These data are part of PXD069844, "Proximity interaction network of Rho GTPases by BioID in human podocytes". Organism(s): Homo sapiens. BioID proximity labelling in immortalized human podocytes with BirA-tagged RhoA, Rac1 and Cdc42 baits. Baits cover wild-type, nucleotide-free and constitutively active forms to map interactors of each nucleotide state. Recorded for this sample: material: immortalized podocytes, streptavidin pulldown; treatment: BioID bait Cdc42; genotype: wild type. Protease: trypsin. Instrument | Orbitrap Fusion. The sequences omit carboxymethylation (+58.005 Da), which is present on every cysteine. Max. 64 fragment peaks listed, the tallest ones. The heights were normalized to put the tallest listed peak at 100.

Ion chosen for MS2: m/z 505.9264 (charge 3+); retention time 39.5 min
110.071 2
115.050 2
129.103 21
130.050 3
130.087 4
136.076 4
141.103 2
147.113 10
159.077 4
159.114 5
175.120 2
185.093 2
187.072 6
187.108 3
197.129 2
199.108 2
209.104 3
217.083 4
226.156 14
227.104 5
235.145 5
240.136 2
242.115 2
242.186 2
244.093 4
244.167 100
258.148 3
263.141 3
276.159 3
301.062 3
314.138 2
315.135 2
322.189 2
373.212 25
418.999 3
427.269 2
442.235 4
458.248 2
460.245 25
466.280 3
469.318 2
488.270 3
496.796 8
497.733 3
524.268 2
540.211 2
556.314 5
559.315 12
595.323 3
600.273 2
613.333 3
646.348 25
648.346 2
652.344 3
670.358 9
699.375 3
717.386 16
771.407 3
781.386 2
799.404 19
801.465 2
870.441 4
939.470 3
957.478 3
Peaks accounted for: 147.113 y1, 276.159 y2, 373.212 y3, 187.108 y3(2+), 460.245 y4, 559.315 y5, 646.348 y6, 717.386 y7, 242.186 b2, 427.269 b5, 556.314 b6, 613.333 b7, 670.358 b8, 799.404 b9, 870.441 b10, 957.478 b11, 129.103 y1-H2O, 130.087 y1-NH3, 258.148 y2-H2O, 442.235 y4-H2O, 699.375 y7-H2O, 141.103 b3-H2O(2+), 595.323 b7-H2O, 652.344 b8-H2O, 781.386 b9-H2O, 939.470 b11-H2O, 771.407 a9, 115.050 int GG, 159.077 int AS, 185.093 int SP, 187.072 int GE, 199.108 int PE-CO, 227.104 int PE, 244.093 int GEG, 314.138 int SPE, 315.135 int GAGE
Likeliest peptide: KLGAGEGGEASVSPEK, probability 99%
Precursor mass error: -0.2 ppm
Cleavages seen: 12 of 15
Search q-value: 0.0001
From protein: Treacle protein (TCOF1, Q13428)
Residues: 1366-1381
Species: Homo sapiens
Precursor neutral mass: 1514.757 Da
Order taken from the database: K1-L2, G3-G5